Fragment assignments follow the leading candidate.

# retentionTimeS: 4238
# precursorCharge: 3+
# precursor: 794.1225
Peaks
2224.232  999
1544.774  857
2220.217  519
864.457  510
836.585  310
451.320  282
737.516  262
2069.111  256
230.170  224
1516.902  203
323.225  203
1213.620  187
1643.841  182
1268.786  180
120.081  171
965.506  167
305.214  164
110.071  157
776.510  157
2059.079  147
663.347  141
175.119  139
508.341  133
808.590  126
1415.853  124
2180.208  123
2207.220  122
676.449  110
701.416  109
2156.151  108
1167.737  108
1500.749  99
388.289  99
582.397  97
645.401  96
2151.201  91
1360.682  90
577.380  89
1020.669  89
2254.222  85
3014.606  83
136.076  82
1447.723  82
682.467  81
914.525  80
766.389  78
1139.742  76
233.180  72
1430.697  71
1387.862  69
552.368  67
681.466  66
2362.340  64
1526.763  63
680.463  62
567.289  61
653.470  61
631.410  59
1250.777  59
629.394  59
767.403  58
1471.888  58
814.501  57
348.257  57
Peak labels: 120.081 imm F, 136.076 imm Y, 175.119 y1, 305.214 tag ion, 567.289 y4, 737.516 b1, 767.403 y6, 808.590 a2, 836.585 b2, 864.457 y7, 965.506 y8, 1020.669 b4, 1139.742 a5, 1167.737 b5, 1213.620 y10, 1250.777 b6-H2O, 1268.786 b6, 1360.682 y11, 1387.862 a7, 1415.853 b7, 1430.697 y12-NH3, 1447.723 y12, 1516.902 b8, 1526.763 y13-H2O, 1544.774 y13, 1643.841 y14
Top hit: (tmtpro)-K(tmtpro)VPSFTFTPTVTYQR
Estimated confidence: 99%
PTMs: a TMTpro tag on the N-terminus and a TMTpro tag on K1 | Mass error: +0.4 ppm | Matched intensity: 45%

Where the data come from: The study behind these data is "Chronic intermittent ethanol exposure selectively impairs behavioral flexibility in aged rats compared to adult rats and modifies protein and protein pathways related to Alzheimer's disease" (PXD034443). Source species: Rattus norvegicus. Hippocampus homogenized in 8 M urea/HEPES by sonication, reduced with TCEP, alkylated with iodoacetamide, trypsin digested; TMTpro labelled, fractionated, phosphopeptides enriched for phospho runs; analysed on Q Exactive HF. The sample: material: hippocampus; time: young adult (8 weeks old at start); tmt mix: ethanol gavage and water gavage rats; fraction: 24. Protease used: trypsin. Acquisition instrument: Q Exactive HF.